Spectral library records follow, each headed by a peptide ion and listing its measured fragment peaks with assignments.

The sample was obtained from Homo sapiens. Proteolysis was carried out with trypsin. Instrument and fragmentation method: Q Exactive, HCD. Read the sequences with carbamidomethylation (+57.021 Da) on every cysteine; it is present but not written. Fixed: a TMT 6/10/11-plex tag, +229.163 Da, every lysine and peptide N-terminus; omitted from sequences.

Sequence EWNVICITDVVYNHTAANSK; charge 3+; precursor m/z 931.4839
101.0713(8);102.0554(7) (imm E);110.0716(66) (imm H);120.0810(73);133.0432(21) (imm C(cam))
136.0759(21) (imm Y);138.0550(9);159.0917(9) (imm W);167.0814(7);169.1333(6)
175.1191(16);185.0921(8);188.1600(9);197.1290(8);213.0687(6)
230.1705(100) (tag ion);239.1139(8) (internal-HT);241.0640(12);246.1279(10) (internal-IC-CO);248.1810(35)
252.1093(10) (internal-NH);274.1225(15) (internal-IC);276.1345(7);314.1500(6);331.2185(12) (a1+)
332.1617(7);357.1588(7) (internal-CIT-H2O);359.2128(23) (b1+);370.1071(35);375.1701(6) (internal-CIT)
376.2763(55) (y1+);377.2445(7);379.7058(6);390.2019(9);433.2981(7)
436.2475(12);441.1446(26);463.3083(24) (y2+);470.2659(10) (y7-H2O++);470.7601(17) (y7-NH3++)
472.1877(6);473.3273(6);479.2709(12) (y7++);490.1988(14) (internal-CITD);507.3194(7)
516.2668(10);520.2463(6);527.2980(9);545.2925(13) (b2+);572.8073(7)
577.3517(29) (y3+);616.2916(8);623.3294(10);627.4066(7);631.3336(8)
645.3752(6);648.3896(40) (y4+);656.3906(11);659.3355(51) (b3+);687.3344(21)
719.4262(67) (y5+);730.4063(19) (a4+);757.4001(6);758.4040(78) (b4+);787.4091(6)
798.4969(10);800.4135(24);802.4662(8) (y6-H2O+);820.4742(61) (y6+);830.4363(6)
837.4875(9);871.4878(84) (b5+);922.4662(8);939.5139(6) (y7-H2O+);940.5222(29)
947.4803(10);957.5323(23) (y7+);978.5549(11);1003.5260(7) (a6+);1025.4702(10)
1031.5197(44) (b6+);1033.5057(6);1037.5179(7) (b15++);1053.5709(6) (y8-H2O+);1054.5618(9)
1071.5763(17) (y8+);1073.5403(6);1075.5480(8);1076.5380(7);1082.5419(6)
1144.6097(19) (b7+);1217.6233(8) (y19++);1234.6447(15) (y9+);1245.6534(8) (b8+);1268.4792(7)
1333.7004(7) (y10+);1360.6796(39) (b9+);1459.7476(13) (b10+);1558.8221(8) (b11+);1704.8312(8)
ID confidence: confident, 99%

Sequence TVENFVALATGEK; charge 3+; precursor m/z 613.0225
101.0714(4);102.0557(7) (imm E);103.0549(5);110.0719(48);120.0813(100) (imm F)
136.0762(15);155.0815(2) (internal-AT-H2O);156.0771(2);157.1339(7) (internal-AL-CO);159.0767(3) (internal-TG)
159.0919(5);167.0930(3);173.0925(3) (internal-AT);175.1195(4);176.1604(3)
185.1294(6) (internal-AL);188.1597(1);201.1246(1);212.1033(3);219.1492(1)
225.0984(3);230.1709(42) (tag ion);248.1813(5);253.0941(1);274.1599(1)
280.1684(1);285.6819(4);287.1935(1);313.2434(2);331.2196(5) (b1+)
337.1906(3);340.2251(2);343.2549(3);354.2249(4);358.7106(2) (y5-H2O++)
359.2063(3) (y5-NH3++);375.2738(2);376.2768(56) (y1+);386.2761(2);396.7249(3)
400.2772(3);410.7251(11);415.2496(1) (y6-H2O++);430.2884(11) (b2+);433.2994(13)
437.7484(3);447.3145(1);459.8127(4);460.2584(7);463.3064(3)
473.3303(2);481.3325(1);487.3061(4) (y2-H2O+);489.3599(5);495.3345(9)
504.3286(3);505.3204(21) (y2+);513.3503(2);515.3043(3);515.9269(3)
536.3088(3);545.3264(2);559.3303(20) (b3+);562.3414(49) (y3+);570.3544(4)
576.8710(5);577.3642(3);586.3442(4);588.3219(3);589.3171(2)
603.4080(1);604.3847(4);607.3387(6);619.3570(1);642.3937(1)
645.3802(9) (y4-H2O+);647.3484(1);655.3604(4) (b4-H2O+);663.3898(37) (y4+);672.3746(5)
673.3732(87) (b4+);699.4200(1);716.4162(9) (y5-H2O+);720.4276(3);734.4269(24) (y5+)
755.4421(9);777.3627(5);792.4453(20) (a5+);802.4334(2) (b5-H2O+);819.4329(3)
820.4425(86) (b5+);829.4952(2) (y6-H2O+);847.5043(4) (y6+);891.5025(3);900.5278(5)
901.5068(1) (b6-H2O+);918.5388(8);919.5103(19) (b6+);973.5208(3) (b7-NH3+);990.5464(31) (b7+)
ID confidence: confident, 99%

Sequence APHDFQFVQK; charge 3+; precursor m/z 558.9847
101.0713(12) (imm Q);102.0552(3);110.0716(57) (imm H);112.0871(4);113.0713(3)
115.0869(3);116.0705(3);120.0809(36) (imm F);136.0755(6);141.1022(3)
158.0923(5);173.1497(5);175.1189(23);175.1560(5);186.1529(4)
188.1597(8);219.1499(5);226.1188(4);229.1671(5);230.1703(94) (tag ion)
232.1409(4);235.1087(6);248.1810(16);254.1657(35);259.1394(4)
268.1633(29) (b3++);273.2125(6) (a1+);274.1591(4);276.1352(3) (internal-FQ);276.1662(31)
287.1927(7);289.6841(8);301.2076(27) (b1+);311.6785(3);315.2589(3)
325.1763(5);325.6767(100) (b4++);343.2543(6);350.1436(4) (internal-PHD);361.2114(5)
365.2392(5);366.1772(3);371.7389(4);372.2816(7);376.2757(54) (y1+)
383.2040(11);385.2137(15);386.2604(4);388.2393(6);393.2337(14)
398.2603(15) (b2+);399.2112(18) (b5++);400.2251(4);400.2752(7);407.7250(14)
447.3135(3);449.2413(6);454.2332(3) (b6-H2O++);463.2411(22) (b6++);464.3211(5)
473.3286(22);486.3128(5);487.3105(13) (y2-NH3+);489.3599(4);492.2517(3)
499.3467(8);504.3347(38) (y2+);505.3315(13);506.3192(19);514.2628(4)
535.3150(14) (b3+);552.3199(4);579.2790(5);603.4033(24) (y3+);604.3276(5)
604.4178(7);610.3686(12);612.4280(4);618.4039(8);650.3455(22) (b4+)
688.4560(3);689.4643(4);716.4594(10);717.4653(11);723.4521(6)
741.4628(5);748.4064(3);750.4761(18) (y4+);759.4536(7);759.9669(6)
760.4694(7);797.4114(6) (b5+);841.3782(15);861.4955(5) (y5-NH3+);886.5054(4)
925.4638(4);957.5402(5);958.5895(10);959.6080(17);960.5997(19)
ID confidence: confident, 99%